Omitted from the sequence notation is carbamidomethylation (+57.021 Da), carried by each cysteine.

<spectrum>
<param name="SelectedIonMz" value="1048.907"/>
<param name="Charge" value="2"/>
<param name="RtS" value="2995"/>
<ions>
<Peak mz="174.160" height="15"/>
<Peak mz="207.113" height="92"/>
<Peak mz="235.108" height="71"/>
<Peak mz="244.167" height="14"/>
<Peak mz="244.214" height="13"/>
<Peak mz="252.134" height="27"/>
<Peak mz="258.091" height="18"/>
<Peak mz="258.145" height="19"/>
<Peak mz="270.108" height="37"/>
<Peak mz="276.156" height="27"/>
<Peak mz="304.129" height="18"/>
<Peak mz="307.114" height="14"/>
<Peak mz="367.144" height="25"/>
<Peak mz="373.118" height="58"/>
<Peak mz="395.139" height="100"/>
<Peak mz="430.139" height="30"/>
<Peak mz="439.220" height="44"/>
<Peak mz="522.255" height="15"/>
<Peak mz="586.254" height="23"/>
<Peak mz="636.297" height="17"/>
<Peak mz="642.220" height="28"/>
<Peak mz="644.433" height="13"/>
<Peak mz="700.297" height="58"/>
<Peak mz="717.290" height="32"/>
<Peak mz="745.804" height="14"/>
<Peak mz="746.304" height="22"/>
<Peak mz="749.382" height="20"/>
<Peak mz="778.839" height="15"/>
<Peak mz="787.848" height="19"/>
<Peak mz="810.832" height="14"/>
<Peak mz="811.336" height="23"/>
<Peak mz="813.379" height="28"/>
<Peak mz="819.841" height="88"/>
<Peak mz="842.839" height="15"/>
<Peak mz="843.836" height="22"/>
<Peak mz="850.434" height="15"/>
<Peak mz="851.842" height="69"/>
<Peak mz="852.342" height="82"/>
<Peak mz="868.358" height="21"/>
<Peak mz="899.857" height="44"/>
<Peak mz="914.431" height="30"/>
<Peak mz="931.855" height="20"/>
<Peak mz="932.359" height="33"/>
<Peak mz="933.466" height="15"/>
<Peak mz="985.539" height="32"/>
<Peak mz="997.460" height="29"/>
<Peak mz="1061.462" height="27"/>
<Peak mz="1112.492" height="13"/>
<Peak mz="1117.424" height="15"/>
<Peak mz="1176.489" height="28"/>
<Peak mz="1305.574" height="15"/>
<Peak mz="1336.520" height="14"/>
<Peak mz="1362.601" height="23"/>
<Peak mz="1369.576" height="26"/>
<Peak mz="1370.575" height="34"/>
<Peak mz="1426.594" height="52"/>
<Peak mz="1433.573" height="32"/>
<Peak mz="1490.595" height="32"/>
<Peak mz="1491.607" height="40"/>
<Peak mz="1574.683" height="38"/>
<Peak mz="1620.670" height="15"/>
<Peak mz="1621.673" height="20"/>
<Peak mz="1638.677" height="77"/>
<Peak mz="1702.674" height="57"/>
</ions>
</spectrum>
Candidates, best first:
1) AYCPDGPCDM(+15.99)TLNM(+15.99)YEK, probability 0.99
Mods: oxidation on M10 and oxidation on M14
Chemical formula: C86H129N21O32S4
Calculated mass: 2095.7995 Da
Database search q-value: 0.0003
From protein: Uncharacterized protein (EHI_059830, C4M342)
Species: Entamoeba histolytica
Precursor neutral mass: 2095.799 Da
Residues the ladder does not order: A1-Y2, P4-D5, E16-K17
Fragment ions: 276.156 -> y2, 439.220 -> y3, 586.254 -> y4, 700.297 -> y5, 813.379 -> y6, 914.431 -> y7, 1061.462 -> y8, 1176.489 -> y9, 1336.520 -> y10, 1433.573 -> y11, 717.290 -> y11²⁺, 1490.595 -> y12, 745.804 -> y12²⁺, 1702.674 -> y14, 851.842 -> y14²⁺, 931.855 -> y15²⁺, 235.108 -> b2, 395.139 -> b3, 258.145 -> y2-H2O, 522.255 -> y4-CH4SO, 636.297 -> y5-CH4SO, 749.382 -> y6-CH4SO, 850.434 -> y7-CH4SO, 997.460 -> y8-CH4SO, 1112.492 -> y9-CH4SO, 1369.576 -> y11-CH4SO, 1426.594 -> y12-CH4SO, 1638.677 -> y14-CH4SO, 819.841 -> y14-CH4SO²⁺, 842.839 -> y14-H2O²⁺, 899.857 -> y15-CH4SO²⁺, 207.113 -> a2, 367.144 -> a3, 258.091 -> int(CP), 270.108 -> int(PDG), 373.118 -> int(CPD), 430.139 -> int(CPDG), 642.220 -> int(PDGPCD), 746.304 -> y12²⁺ iso1, 852.342 -> y14²⁺ iso1, 932.359 -> y15²⁺ iso1, 1370.575 -> y11-CH4SO iso1, 1491.607 -> y12 iso1

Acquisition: Species sampled: Entamoeba histolytica HM-1:IMSS. Recorded for this sample: strain: HM-1:IMSS; material: trophozoites; genotype: HA-EhRacM overexpression; treatment: DSP crosslinking; medium: BIS medium; extract: anti-HA co-immunoprecipitation eluate. Cleavage enzyme: trypsin. Measured on Orbitrap Fusion Lumos.